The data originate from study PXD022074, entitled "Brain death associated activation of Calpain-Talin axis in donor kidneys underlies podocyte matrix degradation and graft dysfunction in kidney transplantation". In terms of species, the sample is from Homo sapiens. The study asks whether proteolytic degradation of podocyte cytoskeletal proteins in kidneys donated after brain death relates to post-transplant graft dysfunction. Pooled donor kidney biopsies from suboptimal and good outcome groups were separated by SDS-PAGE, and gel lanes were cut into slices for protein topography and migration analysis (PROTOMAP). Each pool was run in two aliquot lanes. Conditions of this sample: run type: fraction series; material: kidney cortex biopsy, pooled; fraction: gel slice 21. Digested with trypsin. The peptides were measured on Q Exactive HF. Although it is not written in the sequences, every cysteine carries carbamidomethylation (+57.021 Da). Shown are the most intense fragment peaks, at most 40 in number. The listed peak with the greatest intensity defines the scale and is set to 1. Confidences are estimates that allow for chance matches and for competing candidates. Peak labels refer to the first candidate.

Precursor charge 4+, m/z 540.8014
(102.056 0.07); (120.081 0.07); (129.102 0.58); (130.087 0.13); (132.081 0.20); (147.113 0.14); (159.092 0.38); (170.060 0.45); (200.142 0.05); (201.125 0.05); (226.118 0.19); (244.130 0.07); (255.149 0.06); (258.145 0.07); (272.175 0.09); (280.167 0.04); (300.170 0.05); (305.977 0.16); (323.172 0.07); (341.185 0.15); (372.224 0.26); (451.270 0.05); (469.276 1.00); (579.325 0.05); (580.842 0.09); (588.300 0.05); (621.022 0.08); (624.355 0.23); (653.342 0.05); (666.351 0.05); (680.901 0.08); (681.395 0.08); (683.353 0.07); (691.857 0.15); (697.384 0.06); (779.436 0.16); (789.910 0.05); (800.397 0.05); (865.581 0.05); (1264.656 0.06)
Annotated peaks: y1 +K (147.113) | y3 +PQ (372.224) | y4 +P (469.276) | y10++ (580.842) | y11++ +S (624.355) | y12++ +L (680.901) | b2 +WL (300.170) | b6 (800.397) | b11++ (691.857) | b13++ +PV (789.910) | y1-H2O (129.102) | y1-NH3 (130.087) | y2-NH3 (258.145) | b5-H2O (653.342) | a2 (272.175) | internal LS (201.125) | internal PQ (226.118) | internal KD (244.130) | internal PPQ (323.172) | internal PREPV (579.325) | E immonium (102.056) | W immonium (159.092)
Candidate: WLKDQELSPREPVLPPQK [99%]
Modified residues: none
Calculated monoisotopic mass: 2159.1739 Da
Precursor error: +1.2 ppm
Intensity explained: 68%
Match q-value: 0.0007
Measured neutral mass: 2159.176 Da
Stretches of unproven order: W1-L2, K3-E6, P9-E11, P12-V13, P16-Q17